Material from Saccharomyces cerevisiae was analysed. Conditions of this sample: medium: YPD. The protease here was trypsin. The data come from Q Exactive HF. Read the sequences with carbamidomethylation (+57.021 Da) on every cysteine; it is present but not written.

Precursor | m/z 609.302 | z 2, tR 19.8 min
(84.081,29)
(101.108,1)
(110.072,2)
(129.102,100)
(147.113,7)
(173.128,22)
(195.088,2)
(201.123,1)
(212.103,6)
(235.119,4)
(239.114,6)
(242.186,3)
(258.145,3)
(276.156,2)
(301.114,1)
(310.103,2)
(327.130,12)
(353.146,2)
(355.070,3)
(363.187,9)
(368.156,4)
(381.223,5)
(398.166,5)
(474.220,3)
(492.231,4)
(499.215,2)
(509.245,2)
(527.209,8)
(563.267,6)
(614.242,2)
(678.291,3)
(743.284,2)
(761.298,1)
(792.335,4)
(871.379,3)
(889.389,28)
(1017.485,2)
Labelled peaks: 84.081 immonium K-NH3, 101.108 immonium K, 129.102 y1-H2O+, 147.113 y1+, 173.128 a2+, 201.123 b2+, 258.145 y2-H2O+, 276.156 y2+, 301.114 int. NDA, 327.130 int. PND, 363.187 y3+, 398.166 int. PNDA, 474.220 y4-H2O+, 492.231 y4+, 509.245 y9++, 527.209 int. PNDAE, 563.267 y5+, 614.242 int. PNDAES, 678.291 y6+, 792.335 y7+, 871.379 y8-H2O+, 889.389 y8+, 1017.485 y9+
Best match: SLKPNDAESEK (confident, 99%)
PTMs: none
Chemical formula: C50H84N14O21
Calculated mass: 1216.5935 Da
Bonds covered: 9 of 10
From protein: Pyruvate decarboxylase isozyme 1 (PDC1, P06169)
Location: 188-198
Protein's organism: Saccharomyces cerevisiae
Neutral mass: 1216.589 Da
Cleavage: one end was not made by the enzyme
Stretches of unproven order: S1-L2